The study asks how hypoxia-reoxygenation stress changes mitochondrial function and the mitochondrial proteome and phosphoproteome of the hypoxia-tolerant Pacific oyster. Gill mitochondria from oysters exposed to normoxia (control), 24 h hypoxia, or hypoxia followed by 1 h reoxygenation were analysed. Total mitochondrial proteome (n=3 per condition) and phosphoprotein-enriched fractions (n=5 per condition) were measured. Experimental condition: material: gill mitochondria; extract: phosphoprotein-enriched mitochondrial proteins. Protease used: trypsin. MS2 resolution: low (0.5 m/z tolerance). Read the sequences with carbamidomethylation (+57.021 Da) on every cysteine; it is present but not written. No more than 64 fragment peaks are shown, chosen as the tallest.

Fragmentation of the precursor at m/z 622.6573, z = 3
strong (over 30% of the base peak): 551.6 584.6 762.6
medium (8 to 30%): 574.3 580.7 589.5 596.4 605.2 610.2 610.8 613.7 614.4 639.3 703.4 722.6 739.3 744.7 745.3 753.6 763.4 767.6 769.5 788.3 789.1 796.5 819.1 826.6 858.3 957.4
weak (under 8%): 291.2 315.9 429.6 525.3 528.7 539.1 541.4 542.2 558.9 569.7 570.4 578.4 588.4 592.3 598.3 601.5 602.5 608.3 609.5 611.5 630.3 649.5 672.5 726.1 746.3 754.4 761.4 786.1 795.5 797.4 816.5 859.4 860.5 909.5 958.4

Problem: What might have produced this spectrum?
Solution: {"DVKPENLLVIDHSDGSK": "almost certain"}

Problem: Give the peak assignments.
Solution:
- 291.2: y3
- 551.6: y15+++
- 574.3: b16+++
- 584.6: y16+++
- 592.3: y11++
- 630.3: y6
- 649.5: y12++
- 745.3: y7
- 746.3: y7 13C
- 753.6: y14-H2O++
- 762.6: y14++
- 788.3: b14++
- 796.5: b7
- 797.4: b7 13C
- 826.6: y15++
- 858.3: y8
- 859.4: y8 13C
- 860.5: b16++
- 909.5: b8
- 957.4: y9
- 958.4: y9 13C